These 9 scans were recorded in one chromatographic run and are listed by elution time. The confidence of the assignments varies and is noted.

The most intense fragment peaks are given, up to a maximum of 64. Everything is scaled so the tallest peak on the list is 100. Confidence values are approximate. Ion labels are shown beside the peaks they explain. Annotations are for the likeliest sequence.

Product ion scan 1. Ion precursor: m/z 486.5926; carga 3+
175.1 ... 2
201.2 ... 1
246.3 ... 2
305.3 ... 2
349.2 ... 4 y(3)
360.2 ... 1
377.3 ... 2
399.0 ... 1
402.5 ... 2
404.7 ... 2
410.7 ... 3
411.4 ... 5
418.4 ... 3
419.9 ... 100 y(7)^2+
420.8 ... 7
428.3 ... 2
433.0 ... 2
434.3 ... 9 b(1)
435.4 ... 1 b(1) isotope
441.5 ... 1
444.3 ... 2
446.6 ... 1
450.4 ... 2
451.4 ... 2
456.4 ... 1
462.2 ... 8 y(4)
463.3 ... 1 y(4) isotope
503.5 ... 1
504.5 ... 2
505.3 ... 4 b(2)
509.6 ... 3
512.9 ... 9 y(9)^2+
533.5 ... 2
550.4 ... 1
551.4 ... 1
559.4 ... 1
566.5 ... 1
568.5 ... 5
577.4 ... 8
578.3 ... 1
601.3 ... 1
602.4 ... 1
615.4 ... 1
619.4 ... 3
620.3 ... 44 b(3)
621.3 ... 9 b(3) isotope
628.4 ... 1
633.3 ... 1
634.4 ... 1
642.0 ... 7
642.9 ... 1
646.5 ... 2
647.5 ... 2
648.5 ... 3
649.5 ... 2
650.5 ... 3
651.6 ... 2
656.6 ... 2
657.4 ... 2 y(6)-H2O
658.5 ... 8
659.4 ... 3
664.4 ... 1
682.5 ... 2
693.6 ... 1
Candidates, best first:
  [iTRAQ8plex]-EADYGRLSSR (prob. 90%)
Formula: C54[13C]7H100N19[15N]O21
Matched intensity: 62%
Protein: Protein GOLM2 (Golm2, D3ZW58)

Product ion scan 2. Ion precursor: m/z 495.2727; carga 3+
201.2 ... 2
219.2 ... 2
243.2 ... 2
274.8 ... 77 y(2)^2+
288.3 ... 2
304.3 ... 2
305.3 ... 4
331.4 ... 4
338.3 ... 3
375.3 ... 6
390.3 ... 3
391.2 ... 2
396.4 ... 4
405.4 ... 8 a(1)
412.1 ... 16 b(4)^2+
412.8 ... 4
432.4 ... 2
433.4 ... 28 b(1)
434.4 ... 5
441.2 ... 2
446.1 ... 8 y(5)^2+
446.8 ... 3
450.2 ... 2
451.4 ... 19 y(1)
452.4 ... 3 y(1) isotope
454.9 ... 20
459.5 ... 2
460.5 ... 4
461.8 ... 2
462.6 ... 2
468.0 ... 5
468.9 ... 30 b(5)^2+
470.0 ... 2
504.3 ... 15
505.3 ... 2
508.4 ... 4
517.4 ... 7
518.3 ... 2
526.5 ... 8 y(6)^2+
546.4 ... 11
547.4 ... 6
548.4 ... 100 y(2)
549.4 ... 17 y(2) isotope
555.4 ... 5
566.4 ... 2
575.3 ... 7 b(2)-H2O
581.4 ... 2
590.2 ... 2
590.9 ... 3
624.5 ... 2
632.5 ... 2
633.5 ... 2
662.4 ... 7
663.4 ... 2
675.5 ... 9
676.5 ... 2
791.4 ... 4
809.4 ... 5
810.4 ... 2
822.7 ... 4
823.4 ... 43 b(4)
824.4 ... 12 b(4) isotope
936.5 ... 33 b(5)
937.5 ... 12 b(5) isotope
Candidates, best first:
  [iTRAQ8plex]-QC[Carbamidomethyl]DDLPK[iTRAQ8plex] (prob. 75%)

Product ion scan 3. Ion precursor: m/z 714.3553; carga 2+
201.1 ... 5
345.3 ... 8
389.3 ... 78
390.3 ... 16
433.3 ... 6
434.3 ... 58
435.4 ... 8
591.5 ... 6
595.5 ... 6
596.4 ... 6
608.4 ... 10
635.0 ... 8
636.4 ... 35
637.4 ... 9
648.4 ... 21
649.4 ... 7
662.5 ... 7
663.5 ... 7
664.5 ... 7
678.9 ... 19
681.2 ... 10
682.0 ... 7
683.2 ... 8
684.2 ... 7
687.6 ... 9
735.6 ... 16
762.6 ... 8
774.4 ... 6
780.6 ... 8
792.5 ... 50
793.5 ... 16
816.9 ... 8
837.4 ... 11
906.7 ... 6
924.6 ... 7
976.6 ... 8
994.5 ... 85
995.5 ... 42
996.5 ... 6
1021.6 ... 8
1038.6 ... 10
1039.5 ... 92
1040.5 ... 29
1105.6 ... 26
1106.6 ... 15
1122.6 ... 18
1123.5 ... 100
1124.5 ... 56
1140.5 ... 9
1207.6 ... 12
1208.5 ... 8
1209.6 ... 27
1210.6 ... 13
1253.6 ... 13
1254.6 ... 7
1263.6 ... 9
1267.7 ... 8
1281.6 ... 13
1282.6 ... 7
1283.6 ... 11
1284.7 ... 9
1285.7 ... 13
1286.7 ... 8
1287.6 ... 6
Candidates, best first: no peptide assigned

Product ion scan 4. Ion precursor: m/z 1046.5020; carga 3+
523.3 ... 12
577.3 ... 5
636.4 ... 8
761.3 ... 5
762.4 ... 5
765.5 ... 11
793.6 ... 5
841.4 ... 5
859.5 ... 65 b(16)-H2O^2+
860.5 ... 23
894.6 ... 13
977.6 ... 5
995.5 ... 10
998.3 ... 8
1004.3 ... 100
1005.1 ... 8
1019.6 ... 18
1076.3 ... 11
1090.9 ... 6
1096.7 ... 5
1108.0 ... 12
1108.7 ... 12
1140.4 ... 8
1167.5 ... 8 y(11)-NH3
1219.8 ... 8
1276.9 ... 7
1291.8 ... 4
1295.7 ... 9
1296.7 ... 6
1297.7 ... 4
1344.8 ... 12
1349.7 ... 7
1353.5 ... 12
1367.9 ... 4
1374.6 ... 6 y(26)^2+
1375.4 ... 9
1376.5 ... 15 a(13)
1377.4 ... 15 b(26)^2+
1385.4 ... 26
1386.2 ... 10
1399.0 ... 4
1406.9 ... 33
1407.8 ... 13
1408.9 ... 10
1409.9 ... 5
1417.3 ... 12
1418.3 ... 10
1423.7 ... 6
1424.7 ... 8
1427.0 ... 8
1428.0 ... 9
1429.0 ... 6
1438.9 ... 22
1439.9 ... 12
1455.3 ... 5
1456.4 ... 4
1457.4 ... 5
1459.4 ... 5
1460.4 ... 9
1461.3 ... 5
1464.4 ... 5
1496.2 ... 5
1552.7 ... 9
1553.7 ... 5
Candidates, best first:
  [Acetyl]-M[Oxidation]AEEEGGVEEGDIFLAFAHGPTPPRGPLR (prob. 40%)
  [iTRAQ8plex]-SDESGEEK[iTRAQ8plex]NGDEDC[Carbamidomethyl]QRGGQK[iTRAQ8plex] (prob. 5%)
More than one peptide fits the precursor and some of the fragments.

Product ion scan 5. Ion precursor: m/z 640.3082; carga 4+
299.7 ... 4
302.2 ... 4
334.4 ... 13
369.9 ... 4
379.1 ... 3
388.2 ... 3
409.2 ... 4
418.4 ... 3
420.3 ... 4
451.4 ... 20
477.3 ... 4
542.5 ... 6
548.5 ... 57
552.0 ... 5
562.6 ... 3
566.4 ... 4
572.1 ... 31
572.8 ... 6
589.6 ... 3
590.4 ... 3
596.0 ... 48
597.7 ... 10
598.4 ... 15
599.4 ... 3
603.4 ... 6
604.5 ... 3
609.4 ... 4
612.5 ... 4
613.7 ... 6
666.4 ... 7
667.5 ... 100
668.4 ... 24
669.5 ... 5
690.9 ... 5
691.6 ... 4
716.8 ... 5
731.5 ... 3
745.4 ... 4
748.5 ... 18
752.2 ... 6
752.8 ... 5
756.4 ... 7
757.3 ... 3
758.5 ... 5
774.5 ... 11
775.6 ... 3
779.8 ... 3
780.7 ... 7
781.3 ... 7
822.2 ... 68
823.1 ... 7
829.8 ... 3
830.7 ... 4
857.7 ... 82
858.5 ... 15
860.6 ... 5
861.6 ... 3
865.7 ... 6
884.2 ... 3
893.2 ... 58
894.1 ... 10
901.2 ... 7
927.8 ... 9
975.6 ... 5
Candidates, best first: no reliable match

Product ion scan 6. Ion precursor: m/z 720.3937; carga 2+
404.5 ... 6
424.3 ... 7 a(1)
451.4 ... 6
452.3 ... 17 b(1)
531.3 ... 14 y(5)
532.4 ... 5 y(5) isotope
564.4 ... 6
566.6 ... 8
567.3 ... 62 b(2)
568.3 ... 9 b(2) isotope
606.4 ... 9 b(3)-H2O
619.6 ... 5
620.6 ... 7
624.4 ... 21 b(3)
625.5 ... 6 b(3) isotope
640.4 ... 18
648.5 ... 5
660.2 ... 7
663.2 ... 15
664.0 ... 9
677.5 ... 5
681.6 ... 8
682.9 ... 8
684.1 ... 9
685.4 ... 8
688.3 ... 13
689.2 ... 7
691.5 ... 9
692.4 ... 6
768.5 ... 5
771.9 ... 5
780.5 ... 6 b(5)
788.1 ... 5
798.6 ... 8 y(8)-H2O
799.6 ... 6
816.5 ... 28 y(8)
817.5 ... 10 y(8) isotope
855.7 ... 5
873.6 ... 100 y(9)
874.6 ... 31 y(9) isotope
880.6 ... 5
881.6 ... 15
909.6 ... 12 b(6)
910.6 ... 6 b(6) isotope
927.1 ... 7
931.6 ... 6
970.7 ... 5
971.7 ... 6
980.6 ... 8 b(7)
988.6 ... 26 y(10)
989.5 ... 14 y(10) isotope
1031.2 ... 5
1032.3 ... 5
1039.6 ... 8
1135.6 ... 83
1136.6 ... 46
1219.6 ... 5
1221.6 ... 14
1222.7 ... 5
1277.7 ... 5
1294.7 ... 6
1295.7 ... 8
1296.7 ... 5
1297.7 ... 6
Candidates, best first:
  [iTRAQ8plex]-FDGGVEAIATR (prob. 85%)
Formula: C56[13C]7H102N17[15N]O20
Matched intensity: 48%
Protein: alpha-1,2-Mannosidase (Man1a1, A0A0G2JW29)

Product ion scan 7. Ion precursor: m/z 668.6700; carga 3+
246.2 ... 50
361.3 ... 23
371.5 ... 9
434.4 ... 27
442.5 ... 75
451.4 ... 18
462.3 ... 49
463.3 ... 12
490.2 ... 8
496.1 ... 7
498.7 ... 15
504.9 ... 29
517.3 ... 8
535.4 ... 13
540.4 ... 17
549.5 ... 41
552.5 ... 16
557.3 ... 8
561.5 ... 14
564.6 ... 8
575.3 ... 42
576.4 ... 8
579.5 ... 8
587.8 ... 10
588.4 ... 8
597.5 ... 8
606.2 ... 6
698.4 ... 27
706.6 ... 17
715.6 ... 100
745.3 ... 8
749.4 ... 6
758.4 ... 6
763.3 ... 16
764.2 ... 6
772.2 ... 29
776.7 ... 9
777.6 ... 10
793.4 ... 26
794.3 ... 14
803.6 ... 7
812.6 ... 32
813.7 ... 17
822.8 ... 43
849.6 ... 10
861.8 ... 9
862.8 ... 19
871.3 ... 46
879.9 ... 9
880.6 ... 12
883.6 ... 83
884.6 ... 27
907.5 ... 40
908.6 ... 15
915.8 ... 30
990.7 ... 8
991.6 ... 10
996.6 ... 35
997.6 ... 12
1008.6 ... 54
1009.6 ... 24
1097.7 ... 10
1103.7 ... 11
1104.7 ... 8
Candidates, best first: not identified

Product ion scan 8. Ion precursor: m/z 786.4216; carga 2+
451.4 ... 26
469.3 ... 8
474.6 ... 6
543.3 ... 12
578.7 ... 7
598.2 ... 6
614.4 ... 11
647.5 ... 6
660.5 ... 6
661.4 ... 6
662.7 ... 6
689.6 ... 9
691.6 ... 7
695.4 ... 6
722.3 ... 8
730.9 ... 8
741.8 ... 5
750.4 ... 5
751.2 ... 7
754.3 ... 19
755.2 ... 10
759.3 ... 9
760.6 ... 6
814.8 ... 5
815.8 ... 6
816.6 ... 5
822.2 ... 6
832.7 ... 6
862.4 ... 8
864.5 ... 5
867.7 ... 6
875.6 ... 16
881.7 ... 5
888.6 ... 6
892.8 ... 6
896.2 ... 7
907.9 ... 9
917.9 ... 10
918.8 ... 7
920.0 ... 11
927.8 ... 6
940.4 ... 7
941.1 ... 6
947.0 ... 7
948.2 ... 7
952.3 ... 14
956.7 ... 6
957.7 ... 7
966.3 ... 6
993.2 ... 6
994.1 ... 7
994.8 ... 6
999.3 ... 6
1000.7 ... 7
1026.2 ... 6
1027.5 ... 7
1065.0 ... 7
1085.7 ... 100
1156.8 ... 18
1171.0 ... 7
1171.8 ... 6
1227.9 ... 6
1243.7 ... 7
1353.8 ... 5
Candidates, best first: unknown

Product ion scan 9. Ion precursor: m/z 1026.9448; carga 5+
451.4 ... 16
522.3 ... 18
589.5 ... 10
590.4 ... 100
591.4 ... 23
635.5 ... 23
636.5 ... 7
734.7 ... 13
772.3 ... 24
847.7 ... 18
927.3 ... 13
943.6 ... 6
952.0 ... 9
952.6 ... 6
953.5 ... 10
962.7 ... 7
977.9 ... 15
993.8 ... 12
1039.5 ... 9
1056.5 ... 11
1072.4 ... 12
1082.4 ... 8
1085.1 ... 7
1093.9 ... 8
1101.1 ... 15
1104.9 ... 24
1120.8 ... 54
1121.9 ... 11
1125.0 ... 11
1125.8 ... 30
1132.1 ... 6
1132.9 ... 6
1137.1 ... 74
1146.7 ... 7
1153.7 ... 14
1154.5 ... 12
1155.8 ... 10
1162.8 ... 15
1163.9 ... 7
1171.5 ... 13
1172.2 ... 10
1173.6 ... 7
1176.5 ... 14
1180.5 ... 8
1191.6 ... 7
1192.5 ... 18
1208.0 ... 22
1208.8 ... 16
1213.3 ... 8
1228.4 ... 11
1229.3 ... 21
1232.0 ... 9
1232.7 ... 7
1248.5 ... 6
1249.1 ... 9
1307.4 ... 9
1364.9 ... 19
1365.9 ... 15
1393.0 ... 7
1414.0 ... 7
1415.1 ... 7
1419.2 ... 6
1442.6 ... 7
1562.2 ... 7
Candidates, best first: none found

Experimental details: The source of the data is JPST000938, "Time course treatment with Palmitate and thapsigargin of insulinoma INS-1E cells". The biological source of the sample is Rattus rattus. Recorded for this sample: material: INS-1E insulinoma cells; strain: INS-1E. The digest was prepared with trypsin. Note that the data were acquired on LTQ Orbitrap Velos with CID fragmentation. Fragment m/z values are accurate only to about 0.5.